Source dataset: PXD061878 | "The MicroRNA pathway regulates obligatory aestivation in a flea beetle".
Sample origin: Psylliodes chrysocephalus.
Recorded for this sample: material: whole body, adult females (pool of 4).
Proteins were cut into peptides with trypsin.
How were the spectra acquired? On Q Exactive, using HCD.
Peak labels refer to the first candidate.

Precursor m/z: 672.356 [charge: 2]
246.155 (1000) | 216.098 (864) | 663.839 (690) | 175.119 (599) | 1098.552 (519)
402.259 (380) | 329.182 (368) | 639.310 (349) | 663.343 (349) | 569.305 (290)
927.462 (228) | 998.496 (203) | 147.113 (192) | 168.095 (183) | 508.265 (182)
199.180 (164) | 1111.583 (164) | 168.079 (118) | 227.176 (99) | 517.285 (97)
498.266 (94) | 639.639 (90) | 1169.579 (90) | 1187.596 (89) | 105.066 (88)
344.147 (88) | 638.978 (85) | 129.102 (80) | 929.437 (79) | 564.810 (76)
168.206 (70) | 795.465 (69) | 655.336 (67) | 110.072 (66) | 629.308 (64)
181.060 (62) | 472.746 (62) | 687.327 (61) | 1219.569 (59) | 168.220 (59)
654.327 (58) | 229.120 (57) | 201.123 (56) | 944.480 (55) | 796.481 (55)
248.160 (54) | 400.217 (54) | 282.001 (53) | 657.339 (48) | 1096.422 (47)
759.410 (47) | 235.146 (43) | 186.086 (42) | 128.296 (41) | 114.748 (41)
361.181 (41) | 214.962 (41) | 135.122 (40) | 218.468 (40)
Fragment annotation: y1 175.119, y3 402.259, y4 517.285, y6 759.410, y8 944.480, y8^2 472.746, y9^2 508.265, y10^2 564.810, b2 216.098, b3 329.182, b4 400.217, b11 1169.579, y5-NH3 629.308, y8-NH3 927.462, y9-NH3 998.496, y10-NH3 1111.583, parent-H2O^2 663.343, parent-NH3^2 663.839, GQ internal 186.086
Proposed sequence: SQLAGQLEDARR (0.99)
Elemental formula: C54H94N20O20
Protein: Paramyosin (PSYICH_LOCUS13448, A0A9P0GES1)
Location: 234-245
Species: Psylliodes chrysocephalus
Observed mass: 1342.697 Da
Stretches of unproven order: S1-Q2, G5-Q6, L7-E8, A10-R11